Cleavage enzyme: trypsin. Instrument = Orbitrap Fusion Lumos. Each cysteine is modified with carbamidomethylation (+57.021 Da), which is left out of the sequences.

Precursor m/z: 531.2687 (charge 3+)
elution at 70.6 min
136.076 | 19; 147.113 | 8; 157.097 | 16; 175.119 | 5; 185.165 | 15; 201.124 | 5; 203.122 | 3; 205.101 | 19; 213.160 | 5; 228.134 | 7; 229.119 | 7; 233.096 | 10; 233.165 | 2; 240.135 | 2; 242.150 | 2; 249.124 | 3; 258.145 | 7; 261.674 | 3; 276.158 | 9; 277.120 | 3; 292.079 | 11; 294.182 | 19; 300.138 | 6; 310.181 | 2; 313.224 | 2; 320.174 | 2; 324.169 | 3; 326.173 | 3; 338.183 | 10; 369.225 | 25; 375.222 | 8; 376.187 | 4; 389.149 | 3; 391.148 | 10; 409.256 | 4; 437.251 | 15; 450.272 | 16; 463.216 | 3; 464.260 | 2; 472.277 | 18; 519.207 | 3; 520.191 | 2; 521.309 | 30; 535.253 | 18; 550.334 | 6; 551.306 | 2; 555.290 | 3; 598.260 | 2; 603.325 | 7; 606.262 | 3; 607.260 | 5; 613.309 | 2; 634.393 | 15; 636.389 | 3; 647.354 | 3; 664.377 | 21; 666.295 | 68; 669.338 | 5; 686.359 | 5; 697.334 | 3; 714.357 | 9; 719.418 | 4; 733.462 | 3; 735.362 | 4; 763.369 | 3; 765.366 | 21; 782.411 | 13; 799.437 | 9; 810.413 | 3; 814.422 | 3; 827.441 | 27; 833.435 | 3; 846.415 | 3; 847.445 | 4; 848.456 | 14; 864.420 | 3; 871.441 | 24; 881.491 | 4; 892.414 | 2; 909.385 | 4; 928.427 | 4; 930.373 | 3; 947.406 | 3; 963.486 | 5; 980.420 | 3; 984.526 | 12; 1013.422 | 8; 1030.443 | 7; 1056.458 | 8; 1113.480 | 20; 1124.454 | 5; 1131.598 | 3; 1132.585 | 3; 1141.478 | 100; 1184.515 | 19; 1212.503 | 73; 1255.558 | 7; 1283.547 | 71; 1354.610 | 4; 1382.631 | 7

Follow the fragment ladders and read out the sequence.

The precursor ion (m/z 531.2687, charge 3+) has a neutral mass of 1590.784 Da.

y fragments, read from the C-terminus, starting with one water and one proton (19.018):
y1 147.113: +128.095 = K
y2 276.158: +129.045 = E
y3 375.222: +99.064 = V
y4 535.253: +160.031 = C(+57.02)
y5 666.295: +131.042 = M
y6 765.366: +99.071 = V
y7 928.427: +163.061 = Y
Gap between the last y ion and the whole peptide (MH+): 663.36 = an unread stretch

b ladder (N-terminus first), start = proton (1.007):
b2 201.124: +200.117 = a gap that fits L/I + S, or T + V (order open)
b3 338.183: +137.059 = H
b4 437.251: +99.068 = V
b5 550.334: +113.083 = L/I
b6 664.377: +114.043 = N
b7 827.441: +163.064 = Y

Together the steps give (200.117 Da)HVLNYVMCVEK, with each open stretch written as its mass. L is written for L/I.

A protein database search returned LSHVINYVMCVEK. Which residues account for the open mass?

LS weighs 200.116, for the gap of 200.117.
Calculated mass 1590.790 Da; observed 1590.784 Da.

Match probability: 99%
Labelled peaks: 136.08 imm(Y), 147.11 y1, 201.12 b2, 258.15 y2-H2O, 276.16 y2, 320.17 b3-H2O, 324.17 internal-SHV, 338.18 b3, 375.22 y3, 389.15 internal-CVE, 391.15 internal-VMC, 409.26 a4, 437.25 b4, 464.26 internal-HVIN, 520.19 internal-MCVE, 535.25 y4, 550.33 b5, 647.35 b6-NH3, 664.38 b6, 666.30 y5, 765.37 y6, 810.41 b7-NH3, 827.44 b7, 928.43 y7